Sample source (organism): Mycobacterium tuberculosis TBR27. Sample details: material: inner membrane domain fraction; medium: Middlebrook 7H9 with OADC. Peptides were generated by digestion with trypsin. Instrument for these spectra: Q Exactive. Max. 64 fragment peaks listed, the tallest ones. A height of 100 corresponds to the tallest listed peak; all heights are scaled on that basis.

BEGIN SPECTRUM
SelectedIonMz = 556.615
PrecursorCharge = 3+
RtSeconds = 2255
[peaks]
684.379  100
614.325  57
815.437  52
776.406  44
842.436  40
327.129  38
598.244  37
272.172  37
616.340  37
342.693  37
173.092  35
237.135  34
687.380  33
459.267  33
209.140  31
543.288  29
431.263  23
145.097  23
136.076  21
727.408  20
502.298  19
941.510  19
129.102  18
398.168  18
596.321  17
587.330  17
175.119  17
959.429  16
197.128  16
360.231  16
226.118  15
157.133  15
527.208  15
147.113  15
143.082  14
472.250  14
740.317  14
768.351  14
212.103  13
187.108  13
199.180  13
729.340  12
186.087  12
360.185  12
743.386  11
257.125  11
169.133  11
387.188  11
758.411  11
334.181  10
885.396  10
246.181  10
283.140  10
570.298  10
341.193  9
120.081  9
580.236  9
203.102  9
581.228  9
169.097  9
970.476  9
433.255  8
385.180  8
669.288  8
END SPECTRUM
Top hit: AAPNDAEAIGAANAANVK (prob. 98%)
PTMs: none | Chemical formula: C69H114N22O26 | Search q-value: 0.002 | Protein match: Small ribosomal subunit protein uS17 (rpsQ, P9WH51) | Measured neutral mass: 1666.823 Da | Stretches of unproven order: P3-E7
Marked peaks:
* 129.102 = y1-H2O
* 143.082 = b2
* 147.113 = y1
* 246.181 = y2
* 360.231 = y3
* 431.263 = y4
* 502.298 = y5
* 616.340 = y6
* 669.288 = b7
* 687.380 = y7
* 740.317 = b8
* 758.411 = y8
* 815.437 = y9